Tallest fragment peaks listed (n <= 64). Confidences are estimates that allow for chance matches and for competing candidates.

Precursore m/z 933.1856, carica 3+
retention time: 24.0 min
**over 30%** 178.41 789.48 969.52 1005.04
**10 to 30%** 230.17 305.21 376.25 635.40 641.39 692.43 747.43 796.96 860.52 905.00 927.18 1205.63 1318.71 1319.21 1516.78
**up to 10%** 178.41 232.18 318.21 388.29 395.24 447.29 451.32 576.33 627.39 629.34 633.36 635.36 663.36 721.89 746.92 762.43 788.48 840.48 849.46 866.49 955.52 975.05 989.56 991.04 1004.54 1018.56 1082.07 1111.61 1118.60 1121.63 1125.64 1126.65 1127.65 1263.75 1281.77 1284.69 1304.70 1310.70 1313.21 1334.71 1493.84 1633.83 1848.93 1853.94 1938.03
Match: (tmtpro)-AAESVSK(tmtpro)PDVSEEAPGPSK(tmtpro)
Conf.: 0.99
Mods: a TMTpro tag on the N-terminus, a TMTpro tag on K7 and a TMTpro tag on K19 | Elemental formula: C103[13C]21H204N24[15N]6O41 | Error: +0.8 ppm | Bond coverage: 16 of 18 | Protein's organism: Homo sapiens
Matched peaks: 451.32 [y1]; 635.40 [y3]; 318.21 [y3++]; 692.43 [y4]; 789.48 [y5]; 395.24 [y5++]; 860.52 [y6]; 989.56 [y7]; 1118.60 [y8]; 1205.63 [y9]; 1304.70 [y10]; 1516.78 [y12]; 975.05 [y13++]; 1018.56 [y14++]; 1111.61 [y16++]; 376.25 [b1]; 447.29 [b2]; 576.33 [b3]; 663.36 [b4]; 762.43 [b5]; 849.46 [b6]; 1281.77 [b7]; 641.39 [b7++]; 1493.84 [b9]; 747.43 [b9++]; 796.96 [b10++]; 840.48 [b11++]; 905.00 [b12++]; 1938.03 [b13]; 969.52 [b13++]; 1005.04 [b14++]; 1082.07 [b16++]; 1263.75 [b7-H2O]; 635.36 [a4]; 927.18 [p-H2O+++]; 305.21 [intact tag]

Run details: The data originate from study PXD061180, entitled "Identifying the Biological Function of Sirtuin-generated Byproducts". The sample is from Homo sapiens. Experimental condition: strain: HCT116; material: cell lysate; extract: soluble fraction after 48-58 °C heat gradient; multiplexed treatments: water control, O-acetyl-ADP-ribose, ADP-ribose, nicotinamide, NAD, AMP (1 mM each). Peptides were generated by digestion with trypsin. MS/MS on Orbitrap Fusion Lumos, fragmentation by HCD.